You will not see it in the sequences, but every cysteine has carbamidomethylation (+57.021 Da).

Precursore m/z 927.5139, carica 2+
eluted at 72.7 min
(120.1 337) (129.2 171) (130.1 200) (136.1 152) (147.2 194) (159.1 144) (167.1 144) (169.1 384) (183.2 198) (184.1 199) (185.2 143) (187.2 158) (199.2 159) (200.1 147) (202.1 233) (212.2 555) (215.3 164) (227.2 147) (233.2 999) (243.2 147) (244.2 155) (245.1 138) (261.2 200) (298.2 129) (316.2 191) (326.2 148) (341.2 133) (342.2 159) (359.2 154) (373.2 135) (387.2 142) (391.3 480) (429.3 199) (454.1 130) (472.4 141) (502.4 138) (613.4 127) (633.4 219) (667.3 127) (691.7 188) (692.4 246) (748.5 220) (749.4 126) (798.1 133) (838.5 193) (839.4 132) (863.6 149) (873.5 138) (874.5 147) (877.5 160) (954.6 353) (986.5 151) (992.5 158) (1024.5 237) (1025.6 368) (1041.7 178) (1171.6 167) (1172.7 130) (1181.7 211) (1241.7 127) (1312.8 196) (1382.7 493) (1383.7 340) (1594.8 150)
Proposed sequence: NSNILASLDPEVVEIIK, confident, 99%
Mods: none
Molecular formula: C82H140N20O28
Theoretical neutral mass: 1853.0146 Da
Error: -0.7 ppm
Bond coverage: 11 of 16
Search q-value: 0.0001
Taxon: Exaiptasia diaphana
Neutral mass: 1853.013 Da
Assigned peaks: {"y1-H2O": 129.2, "y1-NH3": 130.1, "y1": 147.2, "b2-H2O": 184.1, "b2": 202.1, "y2-NH3": 243.2, "b3-H2O": 298.2, "b3": 316.2, "y3": 373.2, "b4": 429.3, "y4": 502.4, "b6": 613.4, "b10": 1025.6, "y9": 1041.7, "y11": 1241.7, "y12": 1312.8, "b15": 1594.8}

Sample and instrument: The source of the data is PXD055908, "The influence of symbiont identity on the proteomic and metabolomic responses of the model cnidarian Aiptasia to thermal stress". The biological source of the sample is Exaiptasia diaphana. Sample details: material: host tissue fraction (symbionts removed). enzyme=trypsin. Setup: Orbitrap Fusion Lumos, HCD. Fragment masses are of low resolution, good to about 0.5 m/z.